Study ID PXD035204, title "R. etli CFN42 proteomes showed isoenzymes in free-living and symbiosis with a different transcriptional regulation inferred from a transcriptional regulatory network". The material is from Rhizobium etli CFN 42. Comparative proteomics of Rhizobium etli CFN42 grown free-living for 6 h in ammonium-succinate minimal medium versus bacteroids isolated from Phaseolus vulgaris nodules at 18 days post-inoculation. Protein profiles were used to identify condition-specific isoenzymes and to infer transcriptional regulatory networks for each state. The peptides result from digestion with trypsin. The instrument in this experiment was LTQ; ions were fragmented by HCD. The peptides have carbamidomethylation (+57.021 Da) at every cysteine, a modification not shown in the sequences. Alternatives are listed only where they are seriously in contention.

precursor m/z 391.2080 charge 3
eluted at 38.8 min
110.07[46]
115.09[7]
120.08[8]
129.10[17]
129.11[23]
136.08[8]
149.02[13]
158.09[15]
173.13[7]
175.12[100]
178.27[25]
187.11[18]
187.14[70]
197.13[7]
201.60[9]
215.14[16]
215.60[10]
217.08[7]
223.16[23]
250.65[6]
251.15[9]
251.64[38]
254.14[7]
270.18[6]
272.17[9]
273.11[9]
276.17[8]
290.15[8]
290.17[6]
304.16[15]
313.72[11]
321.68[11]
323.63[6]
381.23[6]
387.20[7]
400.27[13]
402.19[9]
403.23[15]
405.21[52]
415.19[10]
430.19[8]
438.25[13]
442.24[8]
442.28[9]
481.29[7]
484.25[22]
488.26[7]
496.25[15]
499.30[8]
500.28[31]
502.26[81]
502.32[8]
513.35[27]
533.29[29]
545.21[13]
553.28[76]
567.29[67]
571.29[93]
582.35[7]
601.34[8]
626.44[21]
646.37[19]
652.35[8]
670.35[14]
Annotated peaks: 175.12: y1; 304.16: y2; 405.21: y3; 502.26: y4; 251.64: y4++; 571.29: b5; 670.35: b6; 158.09: y1-NH3; 387.20: y3-H2O; 484.25: y4-H2O; 381.23: b3-H2O; 438.25: b4-H2O; 553.28: b5-H2O; 652.35: b6-H2O; 215.14: a2; 197.13: int VP; 442.24: int LRGD
First choice: ELRGDVPTER
Conf.: very high, 99%
Modified residues: none | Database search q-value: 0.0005 | From protein: Hydrolase, haloacid dehalogenase-like family protein (RHE_CH00830, Q2KBZ5) | Residues: 209-218 | Taxon: Rhizobium etli